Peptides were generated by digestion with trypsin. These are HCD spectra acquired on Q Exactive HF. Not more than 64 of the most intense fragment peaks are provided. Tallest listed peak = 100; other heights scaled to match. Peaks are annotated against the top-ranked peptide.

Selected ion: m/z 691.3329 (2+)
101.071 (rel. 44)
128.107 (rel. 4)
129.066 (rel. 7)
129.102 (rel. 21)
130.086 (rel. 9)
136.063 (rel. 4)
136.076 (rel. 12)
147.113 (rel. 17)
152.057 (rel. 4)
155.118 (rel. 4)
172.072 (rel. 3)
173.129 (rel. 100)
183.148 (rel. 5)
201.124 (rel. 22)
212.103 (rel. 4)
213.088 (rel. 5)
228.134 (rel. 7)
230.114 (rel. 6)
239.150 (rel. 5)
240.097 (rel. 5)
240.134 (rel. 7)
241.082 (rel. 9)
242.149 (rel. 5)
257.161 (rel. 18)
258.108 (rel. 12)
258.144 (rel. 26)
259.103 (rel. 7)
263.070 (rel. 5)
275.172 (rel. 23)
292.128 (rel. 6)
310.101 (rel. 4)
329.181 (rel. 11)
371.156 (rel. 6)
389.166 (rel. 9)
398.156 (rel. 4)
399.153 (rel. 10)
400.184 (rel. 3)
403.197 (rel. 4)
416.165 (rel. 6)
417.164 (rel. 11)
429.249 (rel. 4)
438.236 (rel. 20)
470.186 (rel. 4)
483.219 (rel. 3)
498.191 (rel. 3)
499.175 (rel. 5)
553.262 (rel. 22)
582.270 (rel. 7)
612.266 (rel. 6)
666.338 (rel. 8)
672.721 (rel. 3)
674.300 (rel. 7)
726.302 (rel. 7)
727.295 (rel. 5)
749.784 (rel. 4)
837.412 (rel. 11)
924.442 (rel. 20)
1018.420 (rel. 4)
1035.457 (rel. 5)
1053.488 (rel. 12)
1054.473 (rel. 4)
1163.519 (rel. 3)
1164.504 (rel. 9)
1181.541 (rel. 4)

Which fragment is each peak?
147.113 is y1, 275.172 is y2, 438.236 is y3, 553.262 is y4, 837.412 is y7, 924.442 is y8, 1053.488 is y9, 1181.541 is y10, 201.124 is b2, 329.181 is b3, 129.102 is y1-H2O, 130.086 is y1-NH3, 257.161 is y2-H2O, 258.144 is y2-NH3, 582.270 is y10-H2O++, 173.129 is a2, 172.072 is int(GN), 228.134 is int(VQ), 230.114 is int(QE-CO), 240.097 is int(QE-H2O), 258.108 is int(QE), 259.103 is int(SGN), 292.128 is int(YQ), 400.184 is int(GNID), 101.071 is Imm-Q, 136.076 is Imm-Y

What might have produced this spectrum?
TVQESGNIDYQK - near certain

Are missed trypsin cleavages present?
No, none.